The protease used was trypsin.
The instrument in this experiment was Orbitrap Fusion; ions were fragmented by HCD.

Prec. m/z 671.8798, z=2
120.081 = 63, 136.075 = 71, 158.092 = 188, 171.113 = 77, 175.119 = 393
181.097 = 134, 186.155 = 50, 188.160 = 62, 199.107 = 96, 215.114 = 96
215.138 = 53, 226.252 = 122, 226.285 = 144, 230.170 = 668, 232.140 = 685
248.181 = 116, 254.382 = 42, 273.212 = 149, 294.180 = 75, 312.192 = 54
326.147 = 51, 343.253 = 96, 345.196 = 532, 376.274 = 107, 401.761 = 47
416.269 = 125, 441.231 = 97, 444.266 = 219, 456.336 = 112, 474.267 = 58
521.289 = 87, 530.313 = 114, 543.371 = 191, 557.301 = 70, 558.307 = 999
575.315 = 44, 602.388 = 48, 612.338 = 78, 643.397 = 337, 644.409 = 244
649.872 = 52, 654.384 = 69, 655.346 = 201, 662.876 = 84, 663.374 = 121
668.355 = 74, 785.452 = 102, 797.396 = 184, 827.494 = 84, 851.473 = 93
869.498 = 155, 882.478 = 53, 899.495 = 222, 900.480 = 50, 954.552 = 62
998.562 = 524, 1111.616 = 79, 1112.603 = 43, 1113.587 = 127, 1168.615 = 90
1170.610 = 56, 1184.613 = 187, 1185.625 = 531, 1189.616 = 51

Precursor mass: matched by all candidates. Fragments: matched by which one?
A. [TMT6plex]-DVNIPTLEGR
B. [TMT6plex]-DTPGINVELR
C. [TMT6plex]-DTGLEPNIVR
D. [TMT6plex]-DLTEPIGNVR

The answer is A. Matched b and y ions: 12 for A, 3 for B, 3 for C and 3 for D.

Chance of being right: 0.99
Peak labels:
ion	m/z
y1-NH3	158.092
PT-CO internal	171.113
y1	175.119
PT-H2O internal	181.097
PT internal	199.107
y2-NH3	215.114
TL internal	215.138
whole tag	230.170
y2	232.140
IPT-H2O internal	294.180
IPT internal	312.192
b1	345.196
a2	416.269
PTLE internal	441.231
b2	444.266
y4	474.267
a3	530.313
y5-H2O	557.301
b3	558.307
y5	575.315
y6-NH3	655.346
precursor-H2O++	662.876
precursor-H2O++ isotope	663.374
y7	785.452
b6	869.498
y8	899.495
y9	998.562
b8	1111.616